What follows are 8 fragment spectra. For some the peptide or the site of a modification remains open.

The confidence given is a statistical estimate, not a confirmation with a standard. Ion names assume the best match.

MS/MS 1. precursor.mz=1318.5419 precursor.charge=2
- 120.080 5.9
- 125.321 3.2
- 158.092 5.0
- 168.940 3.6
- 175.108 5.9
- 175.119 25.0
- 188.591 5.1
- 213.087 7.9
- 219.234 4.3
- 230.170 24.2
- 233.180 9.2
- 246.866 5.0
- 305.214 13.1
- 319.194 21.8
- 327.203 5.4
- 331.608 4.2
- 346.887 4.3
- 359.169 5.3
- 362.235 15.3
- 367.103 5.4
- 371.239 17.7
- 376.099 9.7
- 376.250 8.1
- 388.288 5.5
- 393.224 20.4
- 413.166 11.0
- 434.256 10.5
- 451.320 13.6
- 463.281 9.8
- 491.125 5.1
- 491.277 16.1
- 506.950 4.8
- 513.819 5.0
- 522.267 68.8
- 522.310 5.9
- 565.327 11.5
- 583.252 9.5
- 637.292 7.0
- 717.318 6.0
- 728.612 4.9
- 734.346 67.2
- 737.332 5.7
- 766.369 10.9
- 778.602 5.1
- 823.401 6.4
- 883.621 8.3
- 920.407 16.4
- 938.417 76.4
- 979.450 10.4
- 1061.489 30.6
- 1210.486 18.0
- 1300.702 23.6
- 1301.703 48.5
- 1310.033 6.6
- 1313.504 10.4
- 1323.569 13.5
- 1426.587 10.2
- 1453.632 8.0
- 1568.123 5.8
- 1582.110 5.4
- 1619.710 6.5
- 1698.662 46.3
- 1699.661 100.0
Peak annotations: 938.417: b6, 522.267: y4, 734.346: y6, 1698.662: y14, 1061.489: y9, 175.119: y1, 393.224: y3, 1210.486: y10, 920.407: b6-H2O, 491.277: b2, 362.235: b1, 1323.569: y11, 305.214: intact tag, 413.166: internal-PDEA, 766.369: b4, 1313.504: b9, 1426.587: b10, 463.281: a2, 376.099: internal-PC[+45.9877]E, 213.087: internal-DP, 637.292: y5, 1310.033: precursor-NH3^2+, 717.318: y6-NH3, 120.080: immonium F, 491.125: internal-DPC[+45.9877]E, 158.092: y1-NH3
Rank 1: [+304.2071]-GEGW[+31.9898]GDPC[+45.9877]ELC[+45.9877]PTEPDEAFR (40%) / other (60%)

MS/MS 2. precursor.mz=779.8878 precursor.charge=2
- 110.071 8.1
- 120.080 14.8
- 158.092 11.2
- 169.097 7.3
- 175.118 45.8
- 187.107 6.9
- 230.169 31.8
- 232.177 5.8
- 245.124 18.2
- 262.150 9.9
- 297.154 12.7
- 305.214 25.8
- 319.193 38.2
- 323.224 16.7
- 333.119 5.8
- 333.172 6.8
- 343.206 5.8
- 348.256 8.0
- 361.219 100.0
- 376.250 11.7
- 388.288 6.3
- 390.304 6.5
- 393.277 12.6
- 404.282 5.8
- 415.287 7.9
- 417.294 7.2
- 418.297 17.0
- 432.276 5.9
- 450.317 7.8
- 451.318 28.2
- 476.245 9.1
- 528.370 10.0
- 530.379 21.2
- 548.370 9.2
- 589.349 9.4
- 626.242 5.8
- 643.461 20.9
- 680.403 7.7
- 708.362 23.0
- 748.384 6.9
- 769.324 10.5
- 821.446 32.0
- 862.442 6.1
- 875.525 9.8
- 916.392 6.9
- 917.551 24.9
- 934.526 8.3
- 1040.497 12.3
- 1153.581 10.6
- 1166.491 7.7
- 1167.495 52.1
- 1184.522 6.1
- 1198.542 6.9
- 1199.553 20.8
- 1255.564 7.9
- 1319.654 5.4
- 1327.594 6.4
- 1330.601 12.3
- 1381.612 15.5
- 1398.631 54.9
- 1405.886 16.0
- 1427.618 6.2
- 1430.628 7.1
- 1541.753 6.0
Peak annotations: 361.219: y3, 175.118: y1, 821.446: b4, 305.214: intact tag, 708.362: b3, 245.124: y2-NH3, 376.250: b1, 158.092: y1-NH3, 262.150: y2, 476.245: y4, 934.526: b5, 348.256: a1, 1166.491: y9-NH3, 1198.542: b7, 343.206: y3-H2O
Rank 1: [+304.2071]-AW[+31.9898]NLIC[+45.9877]DVSR (40%) / other (60%)

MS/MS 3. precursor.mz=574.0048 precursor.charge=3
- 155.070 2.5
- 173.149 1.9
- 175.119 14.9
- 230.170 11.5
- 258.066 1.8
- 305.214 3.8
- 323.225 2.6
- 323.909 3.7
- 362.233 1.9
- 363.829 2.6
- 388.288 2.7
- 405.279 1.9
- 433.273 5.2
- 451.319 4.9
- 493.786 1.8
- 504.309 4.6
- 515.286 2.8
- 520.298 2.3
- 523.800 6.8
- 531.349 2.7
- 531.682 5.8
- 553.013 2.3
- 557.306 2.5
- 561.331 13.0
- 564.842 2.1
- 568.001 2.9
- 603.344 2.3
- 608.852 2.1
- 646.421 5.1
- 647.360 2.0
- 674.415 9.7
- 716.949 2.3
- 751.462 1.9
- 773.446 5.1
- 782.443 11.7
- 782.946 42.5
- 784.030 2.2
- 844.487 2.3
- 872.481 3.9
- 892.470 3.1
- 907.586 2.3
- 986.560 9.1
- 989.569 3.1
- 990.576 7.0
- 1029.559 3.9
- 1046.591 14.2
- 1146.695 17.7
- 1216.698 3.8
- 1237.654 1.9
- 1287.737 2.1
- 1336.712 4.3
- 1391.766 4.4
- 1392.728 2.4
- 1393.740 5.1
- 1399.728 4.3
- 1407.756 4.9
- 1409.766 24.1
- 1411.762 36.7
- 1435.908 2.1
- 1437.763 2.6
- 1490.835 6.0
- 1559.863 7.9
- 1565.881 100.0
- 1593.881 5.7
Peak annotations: 175.119: y1, 1046.591: y7, 561.331: b4, 674.415: b5, 523.800: y7^2+, 433.273: b2, 646.421: a5, 773.446: b11^2+, 504.309: b3, 872.481: internal-P[Oxidation]GPK[TMTpro]GD, 1029.559: y7-NH3, 1216.698: y9, 305.214: intact tag, 568.001: precursor-H2O^3+, 515.286: y7-NH3^2+, 844.487: b7, 608.852: y9^2+, 1287.737: y10, 405.279: a2, 362.233: b1
Rank 1: [TMTpro]-GAAGLP[Oxidation]GPK[TMTpro]GDR (70%) / other (30%)

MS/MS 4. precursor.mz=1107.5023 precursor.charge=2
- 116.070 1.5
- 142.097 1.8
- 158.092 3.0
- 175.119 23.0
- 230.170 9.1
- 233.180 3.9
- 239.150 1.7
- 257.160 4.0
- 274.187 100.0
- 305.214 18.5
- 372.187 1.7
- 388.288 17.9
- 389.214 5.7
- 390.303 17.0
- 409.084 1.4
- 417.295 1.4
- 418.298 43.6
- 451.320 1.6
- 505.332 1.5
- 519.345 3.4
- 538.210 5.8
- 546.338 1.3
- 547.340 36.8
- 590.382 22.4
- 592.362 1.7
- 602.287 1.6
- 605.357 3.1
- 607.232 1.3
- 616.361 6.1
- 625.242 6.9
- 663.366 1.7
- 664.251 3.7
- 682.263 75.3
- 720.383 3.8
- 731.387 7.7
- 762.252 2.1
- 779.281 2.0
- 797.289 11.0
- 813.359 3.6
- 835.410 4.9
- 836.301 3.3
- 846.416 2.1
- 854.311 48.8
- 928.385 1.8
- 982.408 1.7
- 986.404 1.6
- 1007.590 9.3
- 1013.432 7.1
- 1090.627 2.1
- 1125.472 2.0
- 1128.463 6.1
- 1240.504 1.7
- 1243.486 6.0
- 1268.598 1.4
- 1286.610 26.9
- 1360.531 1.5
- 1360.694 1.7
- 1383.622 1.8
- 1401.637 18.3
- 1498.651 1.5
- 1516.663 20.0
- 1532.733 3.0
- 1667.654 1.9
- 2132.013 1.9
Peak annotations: 274.187: y2, 682.263: y6, 854.311: y8, 418.298: b1, 547.340: b2, 1286.610: y9, 175.119: y1, 1516.663: y11, 305.214: intact tag, 1401.637: y10, 390.303: a1, 797.289: y7, 625.242: y5, 538.210: y4, 389.214: y3, 257.160: y2-NH3, 720.383: internal-DDK[+304.2071]G, 664.251: y6-H2O, 813.359: b4, 519.345: a2, 836.301: y8-H2O, 605.357: internal-DK[+304.2071]G, 158.092: y1-NH3, 1532.733: b8, 779.281: y7-H2O, 1667.654: y12, 1383.622: y10-H2O, 928.385: b5, 663.366: internal-DDK[+304.2071], 372.187: y3-NH3, 1360.694: b6, 1498.651: y11-H2O, 1268.598: y9-H2O, 409.084: internal-DGSC[+45.9877], 607.232: y5-H2O
Rank 1: [+304.2071]-IEC[+47.9847]DDK[+304.2071]GDGSC[+45.9877]DVR (40%) / other (60%)

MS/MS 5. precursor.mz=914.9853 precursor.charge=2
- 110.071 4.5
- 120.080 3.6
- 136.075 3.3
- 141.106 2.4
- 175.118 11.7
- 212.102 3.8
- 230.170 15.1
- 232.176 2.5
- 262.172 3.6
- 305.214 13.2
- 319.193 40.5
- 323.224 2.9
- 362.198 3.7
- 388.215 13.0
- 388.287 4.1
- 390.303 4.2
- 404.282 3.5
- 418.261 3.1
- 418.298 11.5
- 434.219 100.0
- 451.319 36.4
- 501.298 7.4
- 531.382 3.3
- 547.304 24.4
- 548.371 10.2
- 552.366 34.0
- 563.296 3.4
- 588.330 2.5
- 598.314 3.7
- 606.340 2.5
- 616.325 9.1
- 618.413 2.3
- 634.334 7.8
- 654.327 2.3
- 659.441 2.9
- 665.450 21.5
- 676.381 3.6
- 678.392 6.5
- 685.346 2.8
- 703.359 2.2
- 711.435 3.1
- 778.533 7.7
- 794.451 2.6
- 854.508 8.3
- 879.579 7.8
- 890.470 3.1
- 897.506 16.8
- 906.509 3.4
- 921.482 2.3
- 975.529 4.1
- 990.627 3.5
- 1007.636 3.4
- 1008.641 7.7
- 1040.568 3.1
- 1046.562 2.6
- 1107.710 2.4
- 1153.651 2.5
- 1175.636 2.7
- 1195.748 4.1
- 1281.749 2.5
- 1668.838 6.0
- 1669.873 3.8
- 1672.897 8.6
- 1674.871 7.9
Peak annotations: no assignments
Rank 1: unknown

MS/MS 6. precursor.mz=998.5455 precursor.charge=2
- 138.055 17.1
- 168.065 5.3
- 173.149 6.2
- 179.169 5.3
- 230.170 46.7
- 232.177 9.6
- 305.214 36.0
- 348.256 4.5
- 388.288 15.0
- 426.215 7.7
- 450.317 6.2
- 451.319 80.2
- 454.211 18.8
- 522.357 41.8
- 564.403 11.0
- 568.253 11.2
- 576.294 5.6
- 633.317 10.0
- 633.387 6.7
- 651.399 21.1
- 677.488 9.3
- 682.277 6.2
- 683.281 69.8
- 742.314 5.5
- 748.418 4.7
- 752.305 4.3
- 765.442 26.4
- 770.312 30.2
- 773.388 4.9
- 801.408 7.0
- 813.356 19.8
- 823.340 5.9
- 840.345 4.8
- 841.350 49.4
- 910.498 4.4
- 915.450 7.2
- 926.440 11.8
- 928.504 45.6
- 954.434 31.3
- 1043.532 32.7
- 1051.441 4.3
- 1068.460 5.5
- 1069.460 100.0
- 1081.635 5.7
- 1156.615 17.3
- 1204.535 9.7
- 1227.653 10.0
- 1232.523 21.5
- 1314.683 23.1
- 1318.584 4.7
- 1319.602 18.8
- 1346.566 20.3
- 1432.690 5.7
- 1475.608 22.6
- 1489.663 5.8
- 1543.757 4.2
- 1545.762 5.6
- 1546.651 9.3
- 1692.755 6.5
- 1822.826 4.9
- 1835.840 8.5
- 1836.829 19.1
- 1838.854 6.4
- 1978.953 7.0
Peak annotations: 451.319: y1, 305.214: intact tag, 1319.602: b11, 564.403: y2, 633.317: b4, 677.488: y3, 915.450: b7, 801.408: b6, 1081.635: y7, 1432.690: b12, 1545.762: b13, 576.294: b3
Rank 1: [TMTpro]-D[Dehydrated]SSGPANSTTDLLK[TMTpro] (50%) / [TMTpro]-DS[Dehydrated]SGPANSTTDLLK[TMTpro] (20%) / [TMTpro]-DSS[Dehydrated]GPANSTTDLLK[TMTpro] (20%) / other (10%)

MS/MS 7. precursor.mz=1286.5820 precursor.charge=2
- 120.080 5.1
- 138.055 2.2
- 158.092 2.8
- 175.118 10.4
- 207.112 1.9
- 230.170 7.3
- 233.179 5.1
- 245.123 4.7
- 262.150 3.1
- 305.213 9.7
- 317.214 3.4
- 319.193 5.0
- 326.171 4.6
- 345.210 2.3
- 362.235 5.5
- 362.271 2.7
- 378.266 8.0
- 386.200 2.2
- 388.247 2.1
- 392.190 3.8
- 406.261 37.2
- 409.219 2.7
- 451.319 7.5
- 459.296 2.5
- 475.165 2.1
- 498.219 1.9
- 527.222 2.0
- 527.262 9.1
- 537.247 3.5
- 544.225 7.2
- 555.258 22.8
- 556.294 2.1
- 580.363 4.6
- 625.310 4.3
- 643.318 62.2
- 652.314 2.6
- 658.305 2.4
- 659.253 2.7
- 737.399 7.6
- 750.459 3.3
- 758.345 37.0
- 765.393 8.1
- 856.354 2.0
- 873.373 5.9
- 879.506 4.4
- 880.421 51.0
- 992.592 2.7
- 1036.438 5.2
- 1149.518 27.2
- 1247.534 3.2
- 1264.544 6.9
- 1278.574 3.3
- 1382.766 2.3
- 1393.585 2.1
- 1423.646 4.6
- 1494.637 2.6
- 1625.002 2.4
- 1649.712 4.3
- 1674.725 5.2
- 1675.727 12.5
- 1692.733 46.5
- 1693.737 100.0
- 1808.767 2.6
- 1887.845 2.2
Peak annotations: 643.318: y5, 880.421: b5, 1692.733: y14, 406.261: b1, 758.345: y6, 1149.518: y9, 555.258: b2, 175.118: y1, 305.213: intact tag, 527.262: a2, 765.393: b4, 378.266: a1, 737.399: a4, 544.225: internal-PTTED, 1264.544: y10, 873.373: y7, 1674.725: y14-H2O, 1036.438: y8, 120.080: immonium F, 245.123: y2-NH3, 1423.646: b10, 326.171: internal-PLD, 625.310: y5-H2O, 392.190: y3-NH3, 537.247: b2-H2O, 262.150: y2, 158.092: y1-NH3, 409.219: y3, 652.314: b3, 1494.637: y12, 475.165: internal-C[+45.9877]PLD, 1393.585: y11, 856.354: y7-NH3
Rank 1: [+304.2071]-TC[+45.9877]PLDPTTEDIYDDSFFSR (90%)

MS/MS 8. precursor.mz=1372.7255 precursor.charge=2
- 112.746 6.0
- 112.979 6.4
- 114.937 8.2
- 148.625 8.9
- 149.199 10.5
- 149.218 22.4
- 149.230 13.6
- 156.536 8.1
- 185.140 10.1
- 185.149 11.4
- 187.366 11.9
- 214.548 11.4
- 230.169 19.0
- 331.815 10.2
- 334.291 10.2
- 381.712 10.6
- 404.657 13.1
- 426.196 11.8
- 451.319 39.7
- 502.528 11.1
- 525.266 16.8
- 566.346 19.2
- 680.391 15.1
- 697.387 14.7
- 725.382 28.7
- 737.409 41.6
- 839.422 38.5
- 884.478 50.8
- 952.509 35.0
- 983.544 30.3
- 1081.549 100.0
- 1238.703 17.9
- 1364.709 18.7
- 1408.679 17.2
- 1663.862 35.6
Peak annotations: 1081.549: b7, 884.478: y5, 737.409: y4, 451.319: y1, 839.422: b5, 952.509: b6, 983.544: y6, 725.382: b4, 566.346: y2, 1238.703: y9, 525.266: b2, 680.391: y3, 697.387: a4, 426.196: internal-PDNV
Rank 1: [TMTpro]-GM[Dioxidation]SLNLEPDNVGVVVFGNDK[TMTpro] (90%)
Elemental formula: C107[13C]14H196N26[15N]4O39S
Precursor error: +0.6 ppm
Intensity explained: 63%
Bond coverage: 12 of 19

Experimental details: Organism: Mus musculus. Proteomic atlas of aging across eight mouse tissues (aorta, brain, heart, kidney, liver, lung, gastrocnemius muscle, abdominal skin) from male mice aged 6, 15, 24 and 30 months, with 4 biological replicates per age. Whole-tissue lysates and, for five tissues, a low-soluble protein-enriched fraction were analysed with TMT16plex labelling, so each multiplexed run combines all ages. Proteins were proteolysed with trypsin. The peptides were measured on Orbitrap Fusion Lumos.